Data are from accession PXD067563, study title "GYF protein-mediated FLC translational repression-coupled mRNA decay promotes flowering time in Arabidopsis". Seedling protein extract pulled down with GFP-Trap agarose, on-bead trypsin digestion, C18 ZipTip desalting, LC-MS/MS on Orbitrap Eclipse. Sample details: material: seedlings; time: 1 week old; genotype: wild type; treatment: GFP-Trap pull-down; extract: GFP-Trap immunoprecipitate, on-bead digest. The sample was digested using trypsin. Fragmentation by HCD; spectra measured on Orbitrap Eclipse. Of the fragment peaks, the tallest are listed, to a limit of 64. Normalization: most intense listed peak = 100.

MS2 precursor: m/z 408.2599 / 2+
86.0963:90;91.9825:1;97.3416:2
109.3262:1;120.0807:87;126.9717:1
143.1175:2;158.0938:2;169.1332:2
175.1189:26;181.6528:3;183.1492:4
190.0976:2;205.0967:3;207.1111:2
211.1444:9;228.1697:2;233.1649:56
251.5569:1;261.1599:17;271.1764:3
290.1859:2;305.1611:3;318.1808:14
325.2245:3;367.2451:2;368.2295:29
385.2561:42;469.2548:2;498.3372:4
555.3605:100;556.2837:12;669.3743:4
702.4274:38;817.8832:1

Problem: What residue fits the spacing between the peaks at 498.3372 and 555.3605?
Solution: Gap: 57.0233 | Match: glycine (G) | Residue mass: 57.0215

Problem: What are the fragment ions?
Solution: {"175.1189": "y1", "385.2561": "y3", "498.3372": "y4", "555.3605": "y5", "702.4274": "y6", "261.1599": "b2", "318.1808": "b3", "158.0938": "y1-NH3", "271.1764": "y2-NH3", "367.2451": "y3-H2O", "368.2295": "y3-NH3", "233.1649": "a2", "290.1859": "a3", "183.1492": "internal IP-CO", "205.0967": "internal FG", "211.1444": "internal IP", "86.0963": "imm(L/I)", "120.0807": "imm(F)"}

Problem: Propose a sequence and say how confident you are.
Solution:
#1 LFGIPLR (0.99)

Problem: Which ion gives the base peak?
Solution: That's y5 at m/z 555.3605, in other words the last 5 residues (GIPLR), charge 1+.

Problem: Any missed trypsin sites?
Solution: Zero missed sites.

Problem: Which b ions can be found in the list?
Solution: b2 and b3.

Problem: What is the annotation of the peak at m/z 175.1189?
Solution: Ion: y1. m/z: 175.1189. Corresponds to the last residue (R), charge 1+.